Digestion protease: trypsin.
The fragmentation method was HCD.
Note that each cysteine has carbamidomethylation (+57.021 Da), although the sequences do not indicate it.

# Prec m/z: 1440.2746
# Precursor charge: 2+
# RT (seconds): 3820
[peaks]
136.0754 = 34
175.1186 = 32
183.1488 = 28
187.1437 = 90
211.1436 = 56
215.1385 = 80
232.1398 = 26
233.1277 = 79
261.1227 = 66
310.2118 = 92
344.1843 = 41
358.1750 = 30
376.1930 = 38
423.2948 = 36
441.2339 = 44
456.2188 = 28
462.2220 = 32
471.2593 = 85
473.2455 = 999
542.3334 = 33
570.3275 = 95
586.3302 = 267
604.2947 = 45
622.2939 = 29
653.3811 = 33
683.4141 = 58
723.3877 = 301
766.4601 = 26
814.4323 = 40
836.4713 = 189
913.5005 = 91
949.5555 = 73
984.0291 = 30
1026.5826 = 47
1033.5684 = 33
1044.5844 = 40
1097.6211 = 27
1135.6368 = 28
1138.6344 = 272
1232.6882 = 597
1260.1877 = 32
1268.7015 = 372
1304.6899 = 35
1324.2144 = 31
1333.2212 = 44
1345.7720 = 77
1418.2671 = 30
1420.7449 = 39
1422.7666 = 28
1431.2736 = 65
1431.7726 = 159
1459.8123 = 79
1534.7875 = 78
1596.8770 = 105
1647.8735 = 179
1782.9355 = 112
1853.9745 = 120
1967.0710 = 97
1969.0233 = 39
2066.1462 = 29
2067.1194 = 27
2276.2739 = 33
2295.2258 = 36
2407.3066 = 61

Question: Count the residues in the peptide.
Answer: Number of residues: 26.

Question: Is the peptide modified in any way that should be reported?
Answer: None.

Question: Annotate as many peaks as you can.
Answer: y1 175.1186, y2 232.1398, y4 376.1930, y5 473.2455, y6 586.3302, y7 723.3877, y8 836.4713, y9 949.5555, y10 1135.6368, y11 1232.6882, y12 1345.7720, y13 1459.8123, y14 1596.8770, y16 1782.9355, y17 1853.9745, y18 1967.0710, y18²⁺ 984.0291, y19²⁺ 1033.5684, y21 2276.2739, y21²⁺ 1138.6344, y23²⁺ 1268.7015, y24²⁺ 1333.2212, b2 215.1385, b3 344.1843, b4 441.2339, b5 604.2947, b7 814.4323, b8 913.5005, b9 1026.5826, b10 1097.6211, b13 1420.7449, b14 1534.7875, b15 1647.8735, b21 2407.3066, y5-NH3 456.2188, y23-NH3²⁺ 1260.1877, y24-H2O²⁺ 1324.2144, a2 187.1437, precursor-H2O²⁺ 1431.2736, precursor-NH3²⁺ 1431.7726, internal-PL-CO 183.1488, internal-PL 211.1436, internal-PY-CO 233.1277, internal-PY 261.1227, internal-PLV 310.2118, internal-PYP 358.1750, internal-PLVI 423.2948, internal-PYPL 471.2593, internal-PYPLV 570.3275, internal-PYPLVI 683.4141, Imm-Y 136.0754

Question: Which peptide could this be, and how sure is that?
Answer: TLEPYPLVIAGEHNIPWLLHLPGSGR, 99%